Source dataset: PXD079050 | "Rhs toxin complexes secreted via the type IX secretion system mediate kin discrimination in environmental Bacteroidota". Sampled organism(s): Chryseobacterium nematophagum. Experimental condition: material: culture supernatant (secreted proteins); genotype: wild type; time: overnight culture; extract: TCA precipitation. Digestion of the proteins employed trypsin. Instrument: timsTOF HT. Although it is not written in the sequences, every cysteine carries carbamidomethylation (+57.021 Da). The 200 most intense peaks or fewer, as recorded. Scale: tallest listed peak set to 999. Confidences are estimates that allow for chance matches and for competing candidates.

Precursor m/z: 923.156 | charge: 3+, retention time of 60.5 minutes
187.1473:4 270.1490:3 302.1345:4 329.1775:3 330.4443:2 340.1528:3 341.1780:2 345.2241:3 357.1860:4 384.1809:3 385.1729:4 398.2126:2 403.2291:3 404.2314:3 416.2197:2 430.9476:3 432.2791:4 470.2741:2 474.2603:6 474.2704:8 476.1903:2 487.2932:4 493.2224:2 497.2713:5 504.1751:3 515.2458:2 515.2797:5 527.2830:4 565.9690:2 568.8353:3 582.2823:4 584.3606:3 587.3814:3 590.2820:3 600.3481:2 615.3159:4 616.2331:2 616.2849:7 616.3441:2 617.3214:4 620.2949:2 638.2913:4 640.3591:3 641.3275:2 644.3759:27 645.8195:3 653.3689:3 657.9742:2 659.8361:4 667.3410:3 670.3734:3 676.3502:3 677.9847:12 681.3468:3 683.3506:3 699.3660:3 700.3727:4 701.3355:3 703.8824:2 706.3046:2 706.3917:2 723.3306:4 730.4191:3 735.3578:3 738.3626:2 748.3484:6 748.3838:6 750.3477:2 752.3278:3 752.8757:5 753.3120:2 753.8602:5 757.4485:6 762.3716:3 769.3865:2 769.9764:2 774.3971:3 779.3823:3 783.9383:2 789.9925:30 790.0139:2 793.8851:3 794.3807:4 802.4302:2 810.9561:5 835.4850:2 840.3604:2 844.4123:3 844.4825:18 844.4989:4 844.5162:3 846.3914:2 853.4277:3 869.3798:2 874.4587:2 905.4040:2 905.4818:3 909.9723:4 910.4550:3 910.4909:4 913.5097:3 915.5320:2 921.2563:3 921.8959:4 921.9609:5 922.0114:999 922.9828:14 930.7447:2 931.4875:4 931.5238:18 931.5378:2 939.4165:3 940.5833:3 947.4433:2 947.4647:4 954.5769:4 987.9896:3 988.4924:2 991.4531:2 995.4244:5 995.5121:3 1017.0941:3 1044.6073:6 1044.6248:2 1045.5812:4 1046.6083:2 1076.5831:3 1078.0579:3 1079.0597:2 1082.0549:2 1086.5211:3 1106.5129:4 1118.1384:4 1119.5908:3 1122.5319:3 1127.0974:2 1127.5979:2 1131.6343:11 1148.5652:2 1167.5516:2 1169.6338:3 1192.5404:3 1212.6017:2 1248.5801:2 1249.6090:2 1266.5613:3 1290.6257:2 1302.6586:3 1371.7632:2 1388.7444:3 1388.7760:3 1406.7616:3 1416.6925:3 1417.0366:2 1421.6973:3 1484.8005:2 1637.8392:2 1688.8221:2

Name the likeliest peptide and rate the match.
TLNSVTTGYNNTLGSLSLSSIGIADLR
Probability correct: 99%
Next best: nothing close

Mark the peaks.
a2: 187.1473
b3: 329.1775
y3: 403.2291
b4: 416.2197
y4: 474.2704
b5-H2O: 497.2713
b5: 515.2797
y6: 644.3759
b7-H2O: 699.3660
y7: 757.4485
b8: 774.3971
y8: 844.4825
y9-H2O: 913.5097
y9: 931.5238
y10: 1044.6073
y21^2: 1076.5831
y22^2: 1127.0974
y22^2+i: 1127.5979
y11: 1131.6343
b12-H2O: 1248.5801
y14-NH3: 1371.7632
y14: 1388.7760
y15-NH3: 1484.8005

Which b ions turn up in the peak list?
b3, b4, b5 and b8.

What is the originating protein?
SusC/RagA family TonB-linked outer membrane protein (D1632_03595, A0A3M7LG26), residues 622 to 648 (shared; other genes: 1).

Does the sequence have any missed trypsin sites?
No, none.

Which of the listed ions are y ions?
y3, y4, y6, y7, y8, y9, y10, y11, y14, y21 and y22.